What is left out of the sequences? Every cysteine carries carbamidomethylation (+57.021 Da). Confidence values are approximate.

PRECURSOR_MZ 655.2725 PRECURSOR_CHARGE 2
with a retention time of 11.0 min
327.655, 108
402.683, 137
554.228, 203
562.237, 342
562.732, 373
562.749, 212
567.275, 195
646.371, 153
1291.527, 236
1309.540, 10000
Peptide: GEFGDDDEGGRR
Est. probability: 0.60
Peak labels: 402.683 (y7++); 562.237 (y10++); 1309.540 (precursor+)

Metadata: The biological material was derived from Caulobacter vibrioides NA1000. Recorded for this sample: strain: NA1000; medium: PYE. The sample was digested using trypsin. Instrument | timsTOF Pro.